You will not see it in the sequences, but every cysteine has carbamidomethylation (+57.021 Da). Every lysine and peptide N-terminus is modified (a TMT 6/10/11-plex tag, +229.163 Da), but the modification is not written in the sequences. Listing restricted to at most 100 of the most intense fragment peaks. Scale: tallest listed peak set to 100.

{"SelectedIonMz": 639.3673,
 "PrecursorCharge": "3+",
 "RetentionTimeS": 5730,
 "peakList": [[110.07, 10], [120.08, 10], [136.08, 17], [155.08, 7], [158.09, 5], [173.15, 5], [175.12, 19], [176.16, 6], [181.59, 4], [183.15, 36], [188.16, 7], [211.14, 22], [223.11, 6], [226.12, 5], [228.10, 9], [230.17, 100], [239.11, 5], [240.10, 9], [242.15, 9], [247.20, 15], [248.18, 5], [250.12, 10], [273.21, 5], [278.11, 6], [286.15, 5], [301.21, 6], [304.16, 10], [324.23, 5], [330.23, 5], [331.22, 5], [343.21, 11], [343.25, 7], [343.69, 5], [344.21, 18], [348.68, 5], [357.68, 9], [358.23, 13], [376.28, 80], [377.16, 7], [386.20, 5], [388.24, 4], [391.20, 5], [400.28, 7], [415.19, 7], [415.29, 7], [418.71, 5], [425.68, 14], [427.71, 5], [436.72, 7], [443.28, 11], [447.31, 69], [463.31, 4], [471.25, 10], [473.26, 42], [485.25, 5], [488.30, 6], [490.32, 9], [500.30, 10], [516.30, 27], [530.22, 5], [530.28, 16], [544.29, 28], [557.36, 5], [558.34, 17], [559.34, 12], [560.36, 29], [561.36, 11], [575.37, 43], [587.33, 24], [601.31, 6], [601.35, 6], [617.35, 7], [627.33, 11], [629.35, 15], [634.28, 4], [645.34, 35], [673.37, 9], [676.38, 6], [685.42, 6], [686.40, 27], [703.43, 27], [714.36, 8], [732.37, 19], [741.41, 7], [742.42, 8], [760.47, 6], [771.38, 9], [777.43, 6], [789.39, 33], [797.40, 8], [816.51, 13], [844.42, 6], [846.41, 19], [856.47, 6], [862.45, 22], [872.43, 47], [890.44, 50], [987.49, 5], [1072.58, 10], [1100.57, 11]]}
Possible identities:
* QDATSGTPLLQQAK 0.99
PTMs: only the fixed ones
Formula: C77[13C]8H144N20[15N]2O27
Precursor mass error: +1.1 ppm
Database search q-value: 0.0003
Neutral mass: 1915.080 Da
Stretches of unproven order: none
Marked peaks: 183.15 is int PL-CO, 211.14 is int PL, 230.17 is tag ion, 242.15 is int LQ, 324.23 is int PLL, 330.23 is a1, 358.23 is b1, 376.28 is y1, 447.31 is y2, 473.26 is b2, 516.30 is a3, 544.29 is b3, 557.36 is y3-H2O, 558.34 is y3-NH3, 575.37 is y3, 617.35 is a4, 627.33 is b4-H2O, 645.34 is b4, 685.42 is y4-H2O, 686.40 is y4-NH3, 703.43 is y4, 714.36 is b5-H2O, 732.37 is b5, 771.38 is b6-H2O, 789.39 is b6, 816.51 is y5, 862.45 is a7, 872.43 is b7-H2O, 890.44 is b7, 987.49 is b8, 1072.58 is a9, 1100.57 is b9
Looks chimeric with: TGQAPGFSYTDANK (3+), giving 388.24 is b2, 490.32 is y2, 561.36 is y3, 587.33 is b4, 676.38 is y4, 741.41 is b6, 777.43 is y5

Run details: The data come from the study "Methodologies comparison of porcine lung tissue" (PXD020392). Sample organism: Sus scrofa domesticus. Experimental condition: material: lung tissue; tmt mix: control and hydrogen sulfide inhalation lung samples; fraction: fraction 4. enzyme=trypsin. Acquisition: HCD on Orbitrap Fusion Lumos.